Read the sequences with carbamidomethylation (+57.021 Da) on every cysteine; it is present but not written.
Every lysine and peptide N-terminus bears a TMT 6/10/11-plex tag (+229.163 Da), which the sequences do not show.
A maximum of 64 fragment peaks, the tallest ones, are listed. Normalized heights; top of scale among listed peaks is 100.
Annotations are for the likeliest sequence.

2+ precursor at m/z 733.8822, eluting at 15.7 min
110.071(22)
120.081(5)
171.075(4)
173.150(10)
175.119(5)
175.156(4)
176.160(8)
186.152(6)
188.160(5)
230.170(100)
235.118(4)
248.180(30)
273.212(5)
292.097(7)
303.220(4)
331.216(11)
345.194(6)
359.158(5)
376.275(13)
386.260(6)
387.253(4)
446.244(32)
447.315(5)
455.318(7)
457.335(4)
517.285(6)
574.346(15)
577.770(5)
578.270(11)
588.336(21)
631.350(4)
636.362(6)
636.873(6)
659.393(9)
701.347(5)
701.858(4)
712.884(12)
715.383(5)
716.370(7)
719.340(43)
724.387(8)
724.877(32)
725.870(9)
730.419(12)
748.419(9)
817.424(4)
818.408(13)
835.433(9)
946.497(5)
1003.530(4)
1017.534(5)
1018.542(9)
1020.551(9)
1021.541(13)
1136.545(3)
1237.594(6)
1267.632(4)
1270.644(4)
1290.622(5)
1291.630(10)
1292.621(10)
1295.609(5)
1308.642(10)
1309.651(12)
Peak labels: 292.097 is y2, 748.419 is y4, 1136.545 is y8, 331.216 is b1, 446.244 is b2, 517.285 is b3, 719.340 is b5, 818.408 is b6, 588.336 is b7++, 303.220 is a1, 724.877 is p-H2O++, 659.393 is internal SDVK, 230.170 is intact tag
Putative peptide: TDASDVKP(ox)C (good)
PTMs: oxidation on P8
Molecular formula: C55[13C]8H105N13[15N]2O22S
Calculated monoisotopic mass: 1465.7488 Da
Error: +0.7 ppm

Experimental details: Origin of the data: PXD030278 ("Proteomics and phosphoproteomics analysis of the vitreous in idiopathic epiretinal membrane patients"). Species of origin: Homo sapiens. Sample details: material: vitreous humor. Proteolysis: trypsin. Instrument = Orbitrap Exploris 480; fragmentation = HCD.